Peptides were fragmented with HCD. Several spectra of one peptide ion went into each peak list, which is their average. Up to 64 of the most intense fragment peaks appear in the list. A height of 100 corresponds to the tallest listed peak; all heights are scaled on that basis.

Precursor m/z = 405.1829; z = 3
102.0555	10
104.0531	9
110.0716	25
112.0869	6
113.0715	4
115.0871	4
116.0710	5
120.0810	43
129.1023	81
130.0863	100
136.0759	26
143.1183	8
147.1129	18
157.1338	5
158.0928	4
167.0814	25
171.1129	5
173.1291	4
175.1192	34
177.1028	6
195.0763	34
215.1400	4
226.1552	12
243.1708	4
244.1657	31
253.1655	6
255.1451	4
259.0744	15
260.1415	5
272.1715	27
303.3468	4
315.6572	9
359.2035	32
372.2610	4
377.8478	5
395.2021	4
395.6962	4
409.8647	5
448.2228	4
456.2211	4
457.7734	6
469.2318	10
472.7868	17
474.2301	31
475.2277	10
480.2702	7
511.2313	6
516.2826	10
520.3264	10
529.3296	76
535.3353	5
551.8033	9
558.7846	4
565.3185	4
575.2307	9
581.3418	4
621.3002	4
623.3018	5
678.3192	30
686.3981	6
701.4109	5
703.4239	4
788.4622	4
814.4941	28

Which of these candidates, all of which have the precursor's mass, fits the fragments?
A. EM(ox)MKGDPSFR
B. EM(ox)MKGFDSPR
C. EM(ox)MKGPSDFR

B (EM(ox)MKGFDSPR).

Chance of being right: 0.95
Peak assignments:
- 175.1192: y1
- 272.1715: y2
- 359.2035: y3
- 474.2301: y4
- 621.3002: y5
- 678.3192: y6
- 469.2318: y8 2+
- 158.0928: y1-NH3
- 255.1451: y2-NH3
- 456.2211: y4-H2O
- 395.2021: y7-NH3 2+
- 259.0744: b2-H2O
- 575.2307: b5-H2O
- 102.0555: a1
- 448.2228: int. KGFD
- 104.0531: M immonium
- 112.0869: R-NH3 immonium
- 120.0810: F immonium
- 475.2277: y4 13C